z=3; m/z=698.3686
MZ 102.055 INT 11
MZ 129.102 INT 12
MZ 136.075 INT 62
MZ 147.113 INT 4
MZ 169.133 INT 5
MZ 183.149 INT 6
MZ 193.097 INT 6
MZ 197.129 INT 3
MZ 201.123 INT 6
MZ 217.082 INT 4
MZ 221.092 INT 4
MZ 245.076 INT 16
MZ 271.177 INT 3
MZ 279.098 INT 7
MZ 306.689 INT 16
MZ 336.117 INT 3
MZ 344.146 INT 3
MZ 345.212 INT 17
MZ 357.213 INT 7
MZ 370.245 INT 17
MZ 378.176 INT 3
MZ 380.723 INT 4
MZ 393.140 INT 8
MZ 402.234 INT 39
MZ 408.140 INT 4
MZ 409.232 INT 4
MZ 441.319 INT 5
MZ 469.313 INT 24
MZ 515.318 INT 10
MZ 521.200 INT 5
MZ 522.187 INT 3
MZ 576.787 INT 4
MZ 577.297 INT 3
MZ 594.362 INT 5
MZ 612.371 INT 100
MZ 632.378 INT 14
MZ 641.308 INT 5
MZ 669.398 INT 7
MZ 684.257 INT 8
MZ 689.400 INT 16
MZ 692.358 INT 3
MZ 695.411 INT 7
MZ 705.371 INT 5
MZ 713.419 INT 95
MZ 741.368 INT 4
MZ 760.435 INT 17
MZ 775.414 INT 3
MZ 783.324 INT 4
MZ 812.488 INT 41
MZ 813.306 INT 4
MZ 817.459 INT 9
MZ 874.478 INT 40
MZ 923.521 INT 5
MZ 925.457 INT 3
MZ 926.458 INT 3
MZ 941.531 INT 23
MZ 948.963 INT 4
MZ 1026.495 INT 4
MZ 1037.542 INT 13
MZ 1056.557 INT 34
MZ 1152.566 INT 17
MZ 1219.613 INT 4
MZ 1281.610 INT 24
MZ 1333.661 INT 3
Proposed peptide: KAAVVYGAGGYDEVTPLGPTK
Estimated probability: 0.99
Other candidates: none close
Modifications: none; Precursor mass error: -0.0 ppm; Bonds covered: 17 of 20; Source protein: Anthranilate phosphoribosyltransferase (trpD, B2ULG6); Stretches of unproven order: K1-A3, P19-T20
Assigned peaks: 147.113 is y1; 345.212 is y3; 402.234 is y4; 515.318 is y5; 612.371 is y6; 306.689 is y6^2; 713.419 is y7; 357.213 is y7^2; 812.488 is y8; 941.531 is y9; 1056.557 is y10; 1219.613 is y11; 1333.661 is y13; 271.177 is b3; 370.245 is b4; 469.313 is b5; 632.378 is b6; 689.400 is b7; 760.435 is b8; 380.723 is b8^2; 817.459 is b9; 409.232 is b9^2; 874.478 is b10; 1037.542 is b11; 1152.566 is b12; 576.787 is b12^2; 1281.610 is b13; 641.308 is b13^2; 741.368 is b15^2; 129.102 is y1-H2O; 594.362 is y6-H2O; 695.411 is y7-H2O; 923.521 is y9-H2O; 441.319 is a5; 193.097 is internal-YG-CO; 201.123 is internal-VT; 217.082 is internal-DE-CO; 221.092 is internal-YG; 245.076 is internal-DE; 279.098 is internal-YD; 336.117 is internal-GYD; 344.146 is internal-DEV; 393.140 is internal-GGYD; 408.140 is internal-YDE; 102.055 is immonium E; 136.075 is immonium Y

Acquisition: The sample analysed here came from Akkermansia muciniphila ATCC BAA-835. Recorded for this sample: strain: MucT (ATCC BAA-835); material: cells; medium: basal medium; treatment: vehicle control; time: 12 h. Proteins were cut into peptides with trypsin. Instrument = Orbitrap Exploris 480; fragmentation = HCD.